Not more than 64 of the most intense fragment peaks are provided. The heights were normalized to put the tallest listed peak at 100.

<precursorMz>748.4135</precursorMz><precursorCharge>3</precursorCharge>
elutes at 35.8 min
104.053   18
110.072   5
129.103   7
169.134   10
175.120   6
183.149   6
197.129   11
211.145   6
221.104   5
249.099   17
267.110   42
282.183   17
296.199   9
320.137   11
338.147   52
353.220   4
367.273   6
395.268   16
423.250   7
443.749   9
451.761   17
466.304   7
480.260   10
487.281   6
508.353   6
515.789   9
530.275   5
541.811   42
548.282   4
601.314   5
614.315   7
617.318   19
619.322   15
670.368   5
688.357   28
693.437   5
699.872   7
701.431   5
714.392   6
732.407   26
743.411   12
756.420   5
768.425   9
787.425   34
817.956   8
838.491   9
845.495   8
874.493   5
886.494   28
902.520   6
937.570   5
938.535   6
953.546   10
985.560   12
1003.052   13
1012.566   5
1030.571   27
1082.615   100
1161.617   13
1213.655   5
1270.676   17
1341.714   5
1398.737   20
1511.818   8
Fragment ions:
104.053,M immonium
110.072,H immonium
169.134,internal PV-CO
175.120,y1
183.149,internal PI-CO
197.129,internal PV
211.145,internal PI
249.099,b2-H2O
267.110,b2
282.183,internal API
296.199,internal PVV
320.137,b3-H2O
338.147,b3
353.220,internal APIA
395.268,internal PIAI
423.250,b8++
443.749,y8++
451.761,b9++
466.304,internal PVVVA
480.260,y4
487.281,b10++
508.353,internal PIAIL
515.789,b11++
530.275,b5-H2O
541.811,y10++
548.282,b5
601.314,b6-H2O
617.318,y5
619.322,b6
670.368,b14-H2O++
688.357,y6
699.872,y14++
714.392,b7-H2O
732.407,b7
756.420,y15++
787.425,y7
845.495,b8
886.494,y8
902.520,b9
953.546,y19++
985.560,y9
1012.566,b11-H2O
1030.571,b11
1082.615,y10
1161.617,b12
1213.655,y11
1270.676,y12
1341.714,y13
1398.737,y14
1511.818,y15
Best candidate: EHAPIAILGAGMPVVVAHSFAR
Confidence in the match: confident, 99%
Mods: none; Chemical formula: C102H163N29O26S; Calculated mass: 2242.2045 Da; Protein: 3-isopropylmalate dehydratase small subunit (leuD, Q726X3); Protein positions: 68-89; Protein's organism: Nitratidesulfovibrio vulgaris; Residues the ladder does not order: E1-H2, P4-I5, S19-A21

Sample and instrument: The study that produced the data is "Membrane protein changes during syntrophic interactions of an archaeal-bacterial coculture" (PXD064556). The study covers Nitratidesulfovibrio vulgaris str. Hildenborough and Methanococcus maripaludis S2. Sample details: material: whole cells; medium: CCMA medium, anaerobic, 37 °C; time: stationary phase. Enzyme used for proteolysis: trypsin. Data were collected with HCD fragmentation on Orbitrap Exploris 480.